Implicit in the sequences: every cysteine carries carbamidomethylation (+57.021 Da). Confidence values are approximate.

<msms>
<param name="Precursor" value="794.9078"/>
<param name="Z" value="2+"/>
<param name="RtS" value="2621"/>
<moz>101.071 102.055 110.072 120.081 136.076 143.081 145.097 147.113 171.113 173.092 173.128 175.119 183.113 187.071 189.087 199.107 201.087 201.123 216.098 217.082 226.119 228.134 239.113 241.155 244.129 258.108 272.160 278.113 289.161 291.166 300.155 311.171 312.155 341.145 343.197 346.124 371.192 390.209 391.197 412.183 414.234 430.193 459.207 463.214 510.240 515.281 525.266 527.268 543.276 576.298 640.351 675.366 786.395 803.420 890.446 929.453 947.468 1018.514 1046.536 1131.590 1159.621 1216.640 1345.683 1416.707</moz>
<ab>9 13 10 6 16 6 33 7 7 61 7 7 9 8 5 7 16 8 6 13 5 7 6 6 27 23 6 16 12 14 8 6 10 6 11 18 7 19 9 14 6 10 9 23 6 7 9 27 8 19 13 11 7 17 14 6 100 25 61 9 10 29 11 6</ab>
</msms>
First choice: TAAEGLVGSYIHTGGR, high, 99%
Modifications: none | Elemental formula: C68H109N21O23 | Error: +0.3 ppm | Matched intensity: 69% | Cleavages seen: 13 of 15 | Organism: Synechococcus elongatus | Neutral mass: 1587.801 Da | Order not fixed by the main ion series: T1-A2
Fragment assignments: y1 +R 175.119, y3 +GG 289.161, y4 +T 390.209, y5 +H 527.268, y6 +I 640.351, y7 +Y 803.420, y8 +S 890.446, y9 +G 947.468, y10 +V 1046.536, y11 +L 1159.621, y12 +G 1216.640, y13 +E 1345.683, b2 +TA 173.092, b3 +A 244.129, b5 +EG 430.193, b6 +L 543.276, b9 +VGS 786.395, y5-NH3 510.240, y9-H2O 929.453, b3-H2O 226.119, b5-H2O 412.183, b6-H2O 525.266, a2 145.097, a6 515.281, internal-AA 143.081, internal-GL 171.113, internal-EG 187.071, internal-AE 201.087, internal-TGG 216.098, internal-HT 239.113, internal-AEG 258.108, internal-EGL 300.155, internal-AEGL 371.192, immonium E 102.055, immonium H 110.072, immonium Y 136.076

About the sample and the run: Sample from Synechococcus elongatus PCC 7942 = FACHB-805. Sample conditions: strain: PCC 7942; material: isolated thylakoid membranes; genotype: wild type; medium: BG11; treatment: growth light (40 µmol photons m-2 s-1); time: 14 days. Peptides were generated by digestion with trypsin. Instrument | Q Exactive.